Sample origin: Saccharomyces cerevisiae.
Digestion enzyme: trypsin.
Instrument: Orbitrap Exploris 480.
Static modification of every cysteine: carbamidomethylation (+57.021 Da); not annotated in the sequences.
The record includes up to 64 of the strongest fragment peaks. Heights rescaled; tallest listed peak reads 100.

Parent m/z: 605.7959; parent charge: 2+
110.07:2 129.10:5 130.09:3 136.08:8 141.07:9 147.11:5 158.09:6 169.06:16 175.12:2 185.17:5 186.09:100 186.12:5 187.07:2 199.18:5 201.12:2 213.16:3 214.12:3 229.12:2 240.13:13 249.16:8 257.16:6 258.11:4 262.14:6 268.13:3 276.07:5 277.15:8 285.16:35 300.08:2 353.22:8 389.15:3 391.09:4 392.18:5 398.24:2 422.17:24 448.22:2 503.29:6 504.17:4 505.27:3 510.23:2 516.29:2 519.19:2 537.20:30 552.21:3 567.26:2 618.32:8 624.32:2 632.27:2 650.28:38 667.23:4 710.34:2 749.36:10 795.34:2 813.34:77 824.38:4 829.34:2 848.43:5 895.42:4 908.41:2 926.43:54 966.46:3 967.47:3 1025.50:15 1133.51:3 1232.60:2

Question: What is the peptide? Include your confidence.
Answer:
- ANVLYLDCDK [90%]

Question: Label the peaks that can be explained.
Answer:
186.09 b2
813.34 y6
926.43 y7
650.28 y5
285.16 b3
537.20 y4
422.17 y3
169.06 b2-NH3
1025.50 y8
249.16 internal LY-CO
136.08 Imm-Y
277.15 internal LY
158.09 a2
257.16 a3
262.14 y2
147.11 y1
276.07 internal DC
129.10 y1-H2O
185.17 internal VL-CO
392.18 internal YLD
186.12 internal NV-CO
504.17 internal LDCD
391.09 internal DCD
268.13 b3-NH3
213.16 internal VL
389.15 internal LDC
214.12 internal NV
130.09 y1-NH3
552.21 internal YLDC
505.27 internal LYLD
398.24 b4
795.34 y6-H2O
519.19 y4-H2O
229.12 internal LD
632.27 y5-H2O
908.41 y7-H2O
201.12 internal LD-CO

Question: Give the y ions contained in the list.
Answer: y1, y2, y3, y4, y5, y6, y7 and y8.

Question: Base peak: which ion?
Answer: The ion observed at m/z 186.09 is b2. It represents the first 2 residues (AN), charge 1+.

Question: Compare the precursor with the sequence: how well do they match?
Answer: The deviation from the calculated m/z of 605.7923 is +6.0 ppm.